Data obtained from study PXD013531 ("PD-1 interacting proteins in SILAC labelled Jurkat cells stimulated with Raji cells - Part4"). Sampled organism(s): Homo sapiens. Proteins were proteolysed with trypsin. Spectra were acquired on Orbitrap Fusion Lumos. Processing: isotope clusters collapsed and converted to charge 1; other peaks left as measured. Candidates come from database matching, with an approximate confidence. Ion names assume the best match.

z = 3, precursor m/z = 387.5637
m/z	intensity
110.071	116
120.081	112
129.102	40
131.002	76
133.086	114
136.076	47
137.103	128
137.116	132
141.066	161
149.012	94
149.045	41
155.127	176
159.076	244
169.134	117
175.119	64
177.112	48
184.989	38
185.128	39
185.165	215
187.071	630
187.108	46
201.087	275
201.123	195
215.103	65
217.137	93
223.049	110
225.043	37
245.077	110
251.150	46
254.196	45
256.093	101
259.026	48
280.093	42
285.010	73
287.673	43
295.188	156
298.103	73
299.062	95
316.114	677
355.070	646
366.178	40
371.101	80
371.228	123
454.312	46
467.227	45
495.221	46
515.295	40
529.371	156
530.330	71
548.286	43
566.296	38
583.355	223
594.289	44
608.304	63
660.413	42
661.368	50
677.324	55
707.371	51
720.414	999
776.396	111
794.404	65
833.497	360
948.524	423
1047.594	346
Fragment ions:
  155.13 y1
  254.20 y2
  454.31 y4
  583.36 y5
  720.41 y6
  833.50 y7
  948.52 y8
  1047.59 y9
  707.37 b6
  137.12 y1-18
  515.30 y9-18(2+)
  185.17 a2
  366.18 internal DIH
  467.23 internal HELS
  495.22 internal DIHE
  110.07 immonium H
Likeliest peptide: IVDIHELSVK(+8), very high, 98%
Modifications: a heavy SILAC label on K10
Calculated mass: 1159.6692 Da
Share of listed intensity explained: 36%
Bond coverage: 8 of 9
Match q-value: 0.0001
Protein match: Son of sevenless homolog 1 (SOS1, Q07889)
Organism: Homo sapiens
Neutral mass: 1159.669 Da
Residues whose order the peaks leave open: L7-S8